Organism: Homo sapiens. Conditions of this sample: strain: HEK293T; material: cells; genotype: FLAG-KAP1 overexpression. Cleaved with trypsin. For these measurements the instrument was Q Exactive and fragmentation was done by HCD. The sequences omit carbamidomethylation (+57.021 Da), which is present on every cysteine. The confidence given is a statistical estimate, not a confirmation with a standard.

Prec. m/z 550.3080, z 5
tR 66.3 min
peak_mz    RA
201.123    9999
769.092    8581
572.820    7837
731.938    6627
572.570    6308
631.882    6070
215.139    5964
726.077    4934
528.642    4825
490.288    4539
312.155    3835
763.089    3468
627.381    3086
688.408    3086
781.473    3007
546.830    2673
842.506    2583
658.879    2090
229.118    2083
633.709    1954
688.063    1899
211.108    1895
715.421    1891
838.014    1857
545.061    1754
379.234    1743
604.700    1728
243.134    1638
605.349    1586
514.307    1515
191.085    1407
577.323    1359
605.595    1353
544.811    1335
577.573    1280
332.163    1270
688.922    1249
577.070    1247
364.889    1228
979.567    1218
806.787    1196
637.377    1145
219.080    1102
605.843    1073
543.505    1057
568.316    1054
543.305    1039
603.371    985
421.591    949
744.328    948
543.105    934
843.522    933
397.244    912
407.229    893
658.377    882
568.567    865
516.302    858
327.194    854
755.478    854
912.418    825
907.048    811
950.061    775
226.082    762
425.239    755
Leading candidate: EVTLENYSHLVSLGILHSKPELIR
Estimated probability: 99%
Molecular formula: C124H203N33O37
Monoisotopic mass: 2746.5018 Da
Error: +0.7 ppm
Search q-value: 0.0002
Taxon: Homo sapiens
Precursor neutral mass: 2746.504 Da
Order not fixed by the main ion series: E1-V2, S12-L13, P20-R24
Peaks accounted for: 201.123 a2 | 211.108 b2-18 | 215.139 internal TL | 229.118 b2 | 243.134 internal LE | 312.155 b3-18 | 327.194 y8^3 | 364.889 y9^3 | 421.591 y11^3 | 425.239 b4-18 | 490.288 y8^2 | 546.830 y9^2 | 603.371 y10^2 | 604.700 y16^3 | 627.381 y5 | 631.882 y11^2 | 633.709 y17^3 | 688.063 y18^3 | 726.077 y19^3 | 731.938 y13^2 | 755.478 y6 | 769.092 y20^3 | 781.473 y14^2 | 806.787 y21^3 | 838.014 y15^2 | 842.506 y7 | 950.061 y17^2 | 979.567 y8